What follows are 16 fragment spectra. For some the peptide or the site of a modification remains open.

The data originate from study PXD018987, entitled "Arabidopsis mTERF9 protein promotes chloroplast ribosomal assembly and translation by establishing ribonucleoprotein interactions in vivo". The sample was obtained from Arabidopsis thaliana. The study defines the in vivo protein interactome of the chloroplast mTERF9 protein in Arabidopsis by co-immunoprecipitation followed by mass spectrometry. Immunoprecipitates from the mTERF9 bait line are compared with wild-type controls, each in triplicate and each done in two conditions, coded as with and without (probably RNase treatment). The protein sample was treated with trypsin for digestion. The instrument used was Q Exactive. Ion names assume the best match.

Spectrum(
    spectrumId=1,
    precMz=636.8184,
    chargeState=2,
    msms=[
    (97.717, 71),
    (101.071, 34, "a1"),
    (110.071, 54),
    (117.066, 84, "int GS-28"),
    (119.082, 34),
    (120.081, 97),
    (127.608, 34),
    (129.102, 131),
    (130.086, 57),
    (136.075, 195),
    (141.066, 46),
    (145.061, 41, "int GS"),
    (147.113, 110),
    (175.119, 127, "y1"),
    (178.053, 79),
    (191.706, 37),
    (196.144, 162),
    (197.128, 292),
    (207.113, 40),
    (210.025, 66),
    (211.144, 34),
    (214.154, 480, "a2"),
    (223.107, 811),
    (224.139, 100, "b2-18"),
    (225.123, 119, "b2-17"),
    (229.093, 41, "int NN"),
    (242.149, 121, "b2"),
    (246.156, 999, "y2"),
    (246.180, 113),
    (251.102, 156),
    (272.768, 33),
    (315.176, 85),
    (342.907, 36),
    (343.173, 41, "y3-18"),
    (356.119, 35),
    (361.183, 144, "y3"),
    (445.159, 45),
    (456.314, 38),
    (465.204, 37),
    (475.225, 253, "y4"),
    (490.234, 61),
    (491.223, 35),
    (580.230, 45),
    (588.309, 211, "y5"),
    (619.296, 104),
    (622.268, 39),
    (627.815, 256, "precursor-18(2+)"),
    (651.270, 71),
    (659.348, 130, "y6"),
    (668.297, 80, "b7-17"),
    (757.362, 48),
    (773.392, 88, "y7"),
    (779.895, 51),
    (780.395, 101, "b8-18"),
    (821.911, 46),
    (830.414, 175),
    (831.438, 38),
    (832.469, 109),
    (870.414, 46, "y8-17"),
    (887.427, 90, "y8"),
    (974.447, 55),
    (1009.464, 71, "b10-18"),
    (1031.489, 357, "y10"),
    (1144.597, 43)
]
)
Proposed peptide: QLGSNNALNN[+0.9840]AR - 99%
Explained intensity: 51%

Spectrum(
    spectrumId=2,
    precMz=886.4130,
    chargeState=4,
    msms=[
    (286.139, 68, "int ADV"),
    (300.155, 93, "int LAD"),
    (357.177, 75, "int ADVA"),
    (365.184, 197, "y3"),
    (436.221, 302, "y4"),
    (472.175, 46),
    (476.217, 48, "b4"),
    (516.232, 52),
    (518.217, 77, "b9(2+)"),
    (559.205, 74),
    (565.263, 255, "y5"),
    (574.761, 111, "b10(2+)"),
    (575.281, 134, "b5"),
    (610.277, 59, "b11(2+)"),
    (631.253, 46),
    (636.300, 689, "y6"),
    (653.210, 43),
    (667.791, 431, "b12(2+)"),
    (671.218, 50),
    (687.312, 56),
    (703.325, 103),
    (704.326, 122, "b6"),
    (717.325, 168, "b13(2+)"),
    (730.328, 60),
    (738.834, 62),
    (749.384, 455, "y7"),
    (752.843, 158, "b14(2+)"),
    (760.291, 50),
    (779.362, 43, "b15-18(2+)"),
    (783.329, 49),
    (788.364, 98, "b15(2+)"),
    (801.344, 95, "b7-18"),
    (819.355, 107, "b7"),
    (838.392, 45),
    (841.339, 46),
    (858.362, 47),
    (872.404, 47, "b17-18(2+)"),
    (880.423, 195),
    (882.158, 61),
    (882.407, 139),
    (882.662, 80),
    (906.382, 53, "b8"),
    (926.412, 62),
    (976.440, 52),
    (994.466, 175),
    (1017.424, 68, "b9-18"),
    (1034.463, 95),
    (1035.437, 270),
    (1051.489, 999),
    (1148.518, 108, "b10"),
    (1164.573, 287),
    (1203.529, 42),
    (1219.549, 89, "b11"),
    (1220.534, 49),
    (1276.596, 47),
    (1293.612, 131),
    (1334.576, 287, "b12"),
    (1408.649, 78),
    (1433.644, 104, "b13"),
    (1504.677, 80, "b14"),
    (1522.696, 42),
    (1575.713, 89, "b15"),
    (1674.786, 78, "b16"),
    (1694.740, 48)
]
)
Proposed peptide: MSKEVEDSELADVAAVSAGNNDEIGNM[+15.9949]IAEAMSK selected as M+1 - 75%; something unlisted - 25%

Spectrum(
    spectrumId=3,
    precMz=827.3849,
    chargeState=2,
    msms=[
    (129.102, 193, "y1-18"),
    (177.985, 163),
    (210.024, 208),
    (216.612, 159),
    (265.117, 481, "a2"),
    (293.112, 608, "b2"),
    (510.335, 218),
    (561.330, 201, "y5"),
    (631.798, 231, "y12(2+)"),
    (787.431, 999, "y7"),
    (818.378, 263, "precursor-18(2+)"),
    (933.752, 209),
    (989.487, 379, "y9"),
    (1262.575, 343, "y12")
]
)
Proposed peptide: EYVDSASDPEKQTGK - 90%
Explained intensity: 79%; Peptide ends: one end was not made by the enzyme

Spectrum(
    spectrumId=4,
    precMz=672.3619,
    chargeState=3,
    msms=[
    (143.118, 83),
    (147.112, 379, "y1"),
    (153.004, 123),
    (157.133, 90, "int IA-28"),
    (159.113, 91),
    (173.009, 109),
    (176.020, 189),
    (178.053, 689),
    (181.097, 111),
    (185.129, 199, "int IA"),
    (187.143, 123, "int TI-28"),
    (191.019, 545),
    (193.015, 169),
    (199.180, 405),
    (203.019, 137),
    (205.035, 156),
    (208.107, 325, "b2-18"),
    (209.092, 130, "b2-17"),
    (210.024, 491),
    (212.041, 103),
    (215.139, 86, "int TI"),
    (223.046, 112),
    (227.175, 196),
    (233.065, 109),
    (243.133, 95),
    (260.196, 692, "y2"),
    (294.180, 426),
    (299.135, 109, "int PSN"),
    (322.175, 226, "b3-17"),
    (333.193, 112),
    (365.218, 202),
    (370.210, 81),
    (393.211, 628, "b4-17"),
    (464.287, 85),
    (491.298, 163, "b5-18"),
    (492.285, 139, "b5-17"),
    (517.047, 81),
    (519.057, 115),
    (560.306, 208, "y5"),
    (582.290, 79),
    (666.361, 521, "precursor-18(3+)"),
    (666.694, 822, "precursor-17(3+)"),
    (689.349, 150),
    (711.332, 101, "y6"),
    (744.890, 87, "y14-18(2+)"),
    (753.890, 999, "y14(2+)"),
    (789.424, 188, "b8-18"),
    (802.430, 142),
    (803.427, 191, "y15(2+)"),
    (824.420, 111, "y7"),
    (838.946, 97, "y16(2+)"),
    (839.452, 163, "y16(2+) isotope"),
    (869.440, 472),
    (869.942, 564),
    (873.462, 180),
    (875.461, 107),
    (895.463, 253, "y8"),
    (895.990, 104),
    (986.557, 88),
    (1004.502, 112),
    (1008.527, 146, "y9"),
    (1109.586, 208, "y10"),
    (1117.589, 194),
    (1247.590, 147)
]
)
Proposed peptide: QPIAVPSNVTIALEGQDLK and a sodium ion in place of a proton (+21.982 Da), position not fixed by the fragments - 90%

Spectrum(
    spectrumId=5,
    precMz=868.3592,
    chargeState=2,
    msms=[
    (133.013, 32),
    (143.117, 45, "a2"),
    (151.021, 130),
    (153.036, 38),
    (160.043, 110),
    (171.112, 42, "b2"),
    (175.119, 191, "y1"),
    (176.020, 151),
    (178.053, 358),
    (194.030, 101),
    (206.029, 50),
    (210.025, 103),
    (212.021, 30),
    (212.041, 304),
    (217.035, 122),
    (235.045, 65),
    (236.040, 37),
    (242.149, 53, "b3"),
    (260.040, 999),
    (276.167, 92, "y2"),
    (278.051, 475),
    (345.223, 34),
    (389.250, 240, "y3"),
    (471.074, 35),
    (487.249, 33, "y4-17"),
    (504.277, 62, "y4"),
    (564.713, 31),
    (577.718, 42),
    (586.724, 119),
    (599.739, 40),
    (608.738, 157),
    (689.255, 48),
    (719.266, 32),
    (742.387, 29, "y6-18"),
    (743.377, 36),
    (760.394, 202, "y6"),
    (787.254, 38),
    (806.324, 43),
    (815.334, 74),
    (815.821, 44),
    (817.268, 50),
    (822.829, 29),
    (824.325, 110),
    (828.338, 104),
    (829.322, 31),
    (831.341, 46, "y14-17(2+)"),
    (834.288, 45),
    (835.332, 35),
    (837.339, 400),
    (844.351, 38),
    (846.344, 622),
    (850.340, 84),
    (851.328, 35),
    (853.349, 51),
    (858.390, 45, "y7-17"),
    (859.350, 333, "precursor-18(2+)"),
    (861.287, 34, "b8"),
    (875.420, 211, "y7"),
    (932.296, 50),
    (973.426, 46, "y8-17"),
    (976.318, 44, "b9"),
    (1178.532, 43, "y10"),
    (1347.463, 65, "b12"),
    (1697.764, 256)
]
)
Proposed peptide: GLAYDTSDDQQDITR + a calcium ion in place of two protons (+37.947 Da) (site open) - 90%

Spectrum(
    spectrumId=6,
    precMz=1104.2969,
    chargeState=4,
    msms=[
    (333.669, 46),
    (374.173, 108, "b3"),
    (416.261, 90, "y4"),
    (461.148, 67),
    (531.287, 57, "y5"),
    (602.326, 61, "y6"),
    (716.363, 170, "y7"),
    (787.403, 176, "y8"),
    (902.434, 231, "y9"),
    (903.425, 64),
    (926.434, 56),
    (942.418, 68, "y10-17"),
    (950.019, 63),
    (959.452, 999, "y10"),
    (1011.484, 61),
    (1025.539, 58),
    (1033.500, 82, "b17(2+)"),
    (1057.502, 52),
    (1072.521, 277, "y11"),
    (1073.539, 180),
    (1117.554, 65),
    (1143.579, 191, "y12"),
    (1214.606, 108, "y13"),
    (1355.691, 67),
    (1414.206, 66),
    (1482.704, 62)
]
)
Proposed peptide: LMEYGNMLVMEQENVKRVQLAETYLSQAALGDANADAIGR selected as M+2 - 30%; LMEYGN[+0.9840]MLVMEQENVKRVQLAETYLSQAALGDANADAIGR selected as M+1 - 20%; LMEYGNMLVMEQEN[+0.9840]VKRVQLAETYLSQAALGDANADAIGR selected as M+1 - 20%; LMEYGNMLVMEQENVKRVQ[+0.9840]LAETYLSQAALGDANADAIGR selected as M+1 - 5%; something unlisted - 25%
A deamidated peptide is hard to tell from a heavier isotope of the unmodified one.

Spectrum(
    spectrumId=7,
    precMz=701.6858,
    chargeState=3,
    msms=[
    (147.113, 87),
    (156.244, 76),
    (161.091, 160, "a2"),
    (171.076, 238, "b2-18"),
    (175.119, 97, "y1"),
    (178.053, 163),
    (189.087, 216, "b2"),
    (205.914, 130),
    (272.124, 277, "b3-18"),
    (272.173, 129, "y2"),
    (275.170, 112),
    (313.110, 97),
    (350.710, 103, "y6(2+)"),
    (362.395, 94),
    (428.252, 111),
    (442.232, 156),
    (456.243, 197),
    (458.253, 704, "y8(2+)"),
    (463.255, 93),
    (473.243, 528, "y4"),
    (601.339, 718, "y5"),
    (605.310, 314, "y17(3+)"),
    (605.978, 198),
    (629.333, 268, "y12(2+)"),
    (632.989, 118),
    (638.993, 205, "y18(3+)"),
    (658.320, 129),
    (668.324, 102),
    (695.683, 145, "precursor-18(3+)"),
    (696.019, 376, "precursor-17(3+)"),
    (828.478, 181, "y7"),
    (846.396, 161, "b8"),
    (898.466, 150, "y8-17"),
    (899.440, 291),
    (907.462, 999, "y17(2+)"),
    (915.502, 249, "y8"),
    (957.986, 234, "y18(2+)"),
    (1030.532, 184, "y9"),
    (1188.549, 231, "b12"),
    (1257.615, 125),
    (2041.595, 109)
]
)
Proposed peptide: TSTPSTRN[+0.9840]GAVDSQVKSNPR - 98%
Explained intensity: 74%

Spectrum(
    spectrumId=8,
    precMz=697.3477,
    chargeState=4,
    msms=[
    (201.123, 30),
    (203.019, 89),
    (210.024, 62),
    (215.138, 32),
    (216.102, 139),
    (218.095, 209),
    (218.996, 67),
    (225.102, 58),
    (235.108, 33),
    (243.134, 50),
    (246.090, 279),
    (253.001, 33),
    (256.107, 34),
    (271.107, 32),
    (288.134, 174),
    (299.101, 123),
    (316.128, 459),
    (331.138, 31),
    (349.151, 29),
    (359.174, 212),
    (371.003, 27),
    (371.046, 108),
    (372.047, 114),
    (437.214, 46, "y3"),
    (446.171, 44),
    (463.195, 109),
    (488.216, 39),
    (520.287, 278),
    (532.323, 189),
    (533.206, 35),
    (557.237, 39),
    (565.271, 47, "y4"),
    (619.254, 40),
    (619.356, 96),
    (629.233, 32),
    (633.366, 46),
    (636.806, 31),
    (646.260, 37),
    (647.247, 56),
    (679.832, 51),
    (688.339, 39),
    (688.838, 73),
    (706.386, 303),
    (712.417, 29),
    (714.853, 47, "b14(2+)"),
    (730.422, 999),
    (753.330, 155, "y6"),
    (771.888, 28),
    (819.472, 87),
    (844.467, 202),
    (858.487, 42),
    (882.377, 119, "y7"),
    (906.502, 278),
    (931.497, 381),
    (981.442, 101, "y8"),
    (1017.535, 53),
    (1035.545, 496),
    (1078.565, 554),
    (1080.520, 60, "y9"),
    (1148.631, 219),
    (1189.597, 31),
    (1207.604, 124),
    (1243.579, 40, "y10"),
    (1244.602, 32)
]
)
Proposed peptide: GVVTLEEGKSAENNLYVVEGMQFDR selected as M+2 - 90%
Explained intensity: 8%

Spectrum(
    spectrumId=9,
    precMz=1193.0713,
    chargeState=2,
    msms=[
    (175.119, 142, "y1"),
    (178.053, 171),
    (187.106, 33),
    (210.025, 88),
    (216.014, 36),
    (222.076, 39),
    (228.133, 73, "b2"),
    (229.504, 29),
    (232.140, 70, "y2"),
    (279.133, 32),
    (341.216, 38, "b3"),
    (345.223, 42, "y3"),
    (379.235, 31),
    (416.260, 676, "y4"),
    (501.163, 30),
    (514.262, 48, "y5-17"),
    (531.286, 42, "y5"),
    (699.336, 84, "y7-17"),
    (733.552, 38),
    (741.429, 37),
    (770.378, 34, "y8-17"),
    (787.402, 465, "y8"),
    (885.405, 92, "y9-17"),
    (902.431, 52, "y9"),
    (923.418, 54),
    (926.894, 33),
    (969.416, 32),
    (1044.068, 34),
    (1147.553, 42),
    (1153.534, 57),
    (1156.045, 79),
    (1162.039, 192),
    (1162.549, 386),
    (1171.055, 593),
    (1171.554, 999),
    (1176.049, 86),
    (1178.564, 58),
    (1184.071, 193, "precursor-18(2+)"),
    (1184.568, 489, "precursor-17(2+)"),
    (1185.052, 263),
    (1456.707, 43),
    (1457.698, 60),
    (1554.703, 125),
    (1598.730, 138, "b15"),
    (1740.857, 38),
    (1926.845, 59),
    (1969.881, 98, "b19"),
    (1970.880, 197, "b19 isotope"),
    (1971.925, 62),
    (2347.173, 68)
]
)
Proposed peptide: VQLAETYLSQAALGDANADAIGR and a calcium ion in place of two protons (+37.947 Da), position not fixed by the fragments - 40%; something unlisted - 60%

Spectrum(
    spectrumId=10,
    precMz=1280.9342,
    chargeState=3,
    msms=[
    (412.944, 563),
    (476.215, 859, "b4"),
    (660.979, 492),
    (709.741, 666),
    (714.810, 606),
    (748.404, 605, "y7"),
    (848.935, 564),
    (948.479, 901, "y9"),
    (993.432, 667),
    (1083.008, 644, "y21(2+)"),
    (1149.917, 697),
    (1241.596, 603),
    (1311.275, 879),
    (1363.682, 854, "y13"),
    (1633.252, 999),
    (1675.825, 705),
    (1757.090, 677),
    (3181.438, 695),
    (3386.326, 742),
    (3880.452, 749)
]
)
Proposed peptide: MSKEVEDSELADVAAVSAGNN[+0.9840]DEIGNMIAEAMSKVGR selected as M+2 - 30%; MSKEVEDSELADVAAVSAGN[+0.9840]NDEIGNMIAEAMSKVGR selected as M+2 - 30%; something unlisted - 40%

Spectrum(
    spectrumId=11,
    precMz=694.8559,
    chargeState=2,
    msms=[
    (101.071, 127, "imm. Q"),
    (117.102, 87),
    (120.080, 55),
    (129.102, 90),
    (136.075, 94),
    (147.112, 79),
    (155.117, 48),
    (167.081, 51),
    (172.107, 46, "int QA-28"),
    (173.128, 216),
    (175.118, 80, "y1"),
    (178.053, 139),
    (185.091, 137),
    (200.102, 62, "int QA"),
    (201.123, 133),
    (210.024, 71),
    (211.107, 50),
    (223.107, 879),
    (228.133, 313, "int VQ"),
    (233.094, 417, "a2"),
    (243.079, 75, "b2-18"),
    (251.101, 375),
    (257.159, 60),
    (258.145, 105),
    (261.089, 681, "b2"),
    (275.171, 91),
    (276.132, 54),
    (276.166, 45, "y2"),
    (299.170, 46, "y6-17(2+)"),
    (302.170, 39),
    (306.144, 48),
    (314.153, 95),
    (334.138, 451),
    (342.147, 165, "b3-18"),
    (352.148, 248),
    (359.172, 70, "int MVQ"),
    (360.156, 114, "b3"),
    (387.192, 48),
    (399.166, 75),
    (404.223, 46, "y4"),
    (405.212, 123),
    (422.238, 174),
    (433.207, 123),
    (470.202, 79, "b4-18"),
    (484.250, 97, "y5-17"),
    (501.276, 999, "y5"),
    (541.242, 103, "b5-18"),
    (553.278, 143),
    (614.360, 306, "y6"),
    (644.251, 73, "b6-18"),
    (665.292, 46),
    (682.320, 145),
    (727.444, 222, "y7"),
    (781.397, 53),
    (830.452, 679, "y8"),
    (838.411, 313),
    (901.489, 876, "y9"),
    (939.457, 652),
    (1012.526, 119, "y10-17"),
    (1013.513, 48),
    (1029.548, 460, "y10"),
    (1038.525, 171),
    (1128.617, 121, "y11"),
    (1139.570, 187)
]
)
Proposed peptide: EMVQACLLPGATR - 99%
Explained intensity: 52%; Source protein: Small ribosomal subunit protein uS14c (rps14, P56804)

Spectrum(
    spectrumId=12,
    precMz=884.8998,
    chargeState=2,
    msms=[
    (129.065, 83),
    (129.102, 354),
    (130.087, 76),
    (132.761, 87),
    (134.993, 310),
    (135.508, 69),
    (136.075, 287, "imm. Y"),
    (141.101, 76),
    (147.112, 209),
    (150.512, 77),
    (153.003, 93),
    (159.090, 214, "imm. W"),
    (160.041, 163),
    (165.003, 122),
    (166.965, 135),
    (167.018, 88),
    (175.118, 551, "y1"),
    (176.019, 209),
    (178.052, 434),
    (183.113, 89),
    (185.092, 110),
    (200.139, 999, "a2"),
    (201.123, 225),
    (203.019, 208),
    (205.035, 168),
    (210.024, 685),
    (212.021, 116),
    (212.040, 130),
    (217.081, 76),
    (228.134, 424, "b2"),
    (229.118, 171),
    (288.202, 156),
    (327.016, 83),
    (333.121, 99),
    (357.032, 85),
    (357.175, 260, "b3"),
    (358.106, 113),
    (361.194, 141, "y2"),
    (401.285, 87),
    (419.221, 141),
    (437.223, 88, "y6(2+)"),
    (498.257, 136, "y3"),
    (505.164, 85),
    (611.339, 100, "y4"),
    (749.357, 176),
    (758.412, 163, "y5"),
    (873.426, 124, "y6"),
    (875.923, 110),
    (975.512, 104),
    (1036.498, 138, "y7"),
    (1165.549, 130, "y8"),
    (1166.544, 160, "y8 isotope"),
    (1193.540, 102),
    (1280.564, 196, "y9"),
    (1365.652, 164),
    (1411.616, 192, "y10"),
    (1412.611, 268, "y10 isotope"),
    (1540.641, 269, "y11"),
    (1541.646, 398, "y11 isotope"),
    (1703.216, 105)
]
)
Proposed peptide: NIEMDEYDFLHWR selected as M+1 - 99%
Explained intensity: 46%

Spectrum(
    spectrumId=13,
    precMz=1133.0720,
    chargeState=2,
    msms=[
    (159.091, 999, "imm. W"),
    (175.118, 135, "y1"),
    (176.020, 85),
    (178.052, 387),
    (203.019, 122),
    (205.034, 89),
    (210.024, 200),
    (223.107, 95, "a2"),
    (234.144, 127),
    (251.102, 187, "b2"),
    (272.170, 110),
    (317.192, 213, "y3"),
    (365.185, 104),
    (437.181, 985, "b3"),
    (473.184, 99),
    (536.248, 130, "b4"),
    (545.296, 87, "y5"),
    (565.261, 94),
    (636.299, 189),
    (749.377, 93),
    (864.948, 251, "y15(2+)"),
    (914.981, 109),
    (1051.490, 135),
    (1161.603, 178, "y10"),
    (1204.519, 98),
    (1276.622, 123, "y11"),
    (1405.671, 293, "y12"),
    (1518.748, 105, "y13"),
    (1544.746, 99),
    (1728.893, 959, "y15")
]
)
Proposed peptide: SYWVPLIEDSC[+57.0215]KQILDAAR selected as M+1 - 99%
Explained intensity: 69%; Source protein: Small ribosomal subunit protein uS10c (RPS10, Q9LK61)

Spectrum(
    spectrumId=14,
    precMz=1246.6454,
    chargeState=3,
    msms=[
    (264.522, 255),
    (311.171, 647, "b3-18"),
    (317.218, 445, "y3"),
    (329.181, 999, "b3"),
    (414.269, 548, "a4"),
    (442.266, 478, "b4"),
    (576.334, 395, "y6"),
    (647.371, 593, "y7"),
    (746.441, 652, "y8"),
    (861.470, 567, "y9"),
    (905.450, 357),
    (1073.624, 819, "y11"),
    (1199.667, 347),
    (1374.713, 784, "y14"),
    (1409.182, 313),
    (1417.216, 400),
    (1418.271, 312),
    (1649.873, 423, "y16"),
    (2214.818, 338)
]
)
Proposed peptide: LTNIEGFEPN[+0.9840]QKLVFDEIFKEGDLVDVAGTTIGK - 55%; LTNIEGFEPNQ[+0.9840]KLVFDEIFKEGDLVDVAGTTIGK - 15%; LTNIEGFEPNQKLVFDEIFKEGDLVDVAGTTIGK selected as M+1 - 15%
A deamidated peptide is hard to tell from a heavier isotope of the unmodified one.

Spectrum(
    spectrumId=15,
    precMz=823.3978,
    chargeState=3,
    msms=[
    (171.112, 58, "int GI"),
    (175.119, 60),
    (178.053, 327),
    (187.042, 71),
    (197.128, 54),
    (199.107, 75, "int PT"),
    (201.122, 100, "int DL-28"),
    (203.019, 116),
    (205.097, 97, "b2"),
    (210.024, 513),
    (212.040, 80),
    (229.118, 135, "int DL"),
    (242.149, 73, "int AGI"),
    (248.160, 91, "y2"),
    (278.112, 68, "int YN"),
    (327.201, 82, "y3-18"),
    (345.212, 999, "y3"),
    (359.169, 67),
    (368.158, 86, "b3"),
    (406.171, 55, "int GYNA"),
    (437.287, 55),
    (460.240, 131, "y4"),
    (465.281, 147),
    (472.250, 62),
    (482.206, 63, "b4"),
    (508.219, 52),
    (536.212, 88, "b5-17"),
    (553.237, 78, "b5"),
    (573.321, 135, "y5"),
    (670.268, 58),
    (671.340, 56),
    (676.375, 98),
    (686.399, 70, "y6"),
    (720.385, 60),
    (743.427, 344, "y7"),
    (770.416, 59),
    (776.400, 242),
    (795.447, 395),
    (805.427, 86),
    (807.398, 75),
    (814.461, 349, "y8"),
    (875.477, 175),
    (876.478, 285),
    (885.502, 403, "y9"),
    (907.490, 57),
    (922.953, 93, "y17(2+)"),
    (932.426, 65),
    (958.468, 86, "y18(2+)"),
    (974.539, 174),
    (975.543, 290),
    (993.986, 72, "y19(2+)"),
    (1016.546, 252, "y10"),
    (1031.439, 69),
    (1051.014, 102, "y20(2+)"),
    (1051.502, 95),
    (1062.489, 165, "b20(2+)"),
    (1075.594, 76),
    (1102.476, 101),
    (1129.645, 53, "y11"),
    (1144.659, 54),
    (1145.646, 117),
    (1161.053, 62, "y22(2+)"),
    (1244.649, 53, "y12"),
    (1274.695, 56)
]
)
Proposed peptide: FGYNAATGKYEDLMAAGIIDPTK with a sodium ion in place of a proton (+21.982 Da); the site is not settled - 90%

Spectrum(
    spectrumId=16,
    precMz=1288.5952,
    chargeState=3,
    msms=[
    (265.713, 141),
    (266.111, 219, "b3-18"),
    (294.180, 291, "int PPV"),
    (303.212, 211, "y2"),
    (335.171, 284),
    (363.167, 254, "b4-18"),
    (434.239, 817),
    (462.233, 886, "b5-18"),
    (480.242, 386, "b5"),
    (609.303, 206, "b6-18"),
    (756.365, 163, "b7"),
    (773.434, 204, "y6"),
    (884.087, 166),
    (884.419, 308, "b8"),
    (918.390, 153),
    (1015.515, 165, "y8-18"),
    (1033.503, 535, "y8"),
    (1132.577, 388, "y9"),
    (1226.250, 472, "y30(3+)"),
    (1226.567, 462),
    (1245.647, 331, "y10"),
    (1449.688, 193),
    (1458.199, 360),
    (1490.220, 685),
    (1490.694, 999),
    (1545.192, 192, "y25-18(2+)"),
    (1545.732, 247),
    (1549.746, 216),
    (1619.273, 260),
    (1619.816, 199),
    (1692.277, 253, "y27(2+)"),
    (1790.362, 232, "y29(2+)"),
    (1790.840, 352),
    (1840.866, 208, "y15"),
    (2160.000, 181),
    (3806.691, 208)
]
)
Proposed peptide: EGPPVFEQPEM[+15.9949]TYEKLMEYGN[+0.9840]MLVMEQENVKR selected as M+1 - 90%
Explained intensity: 50%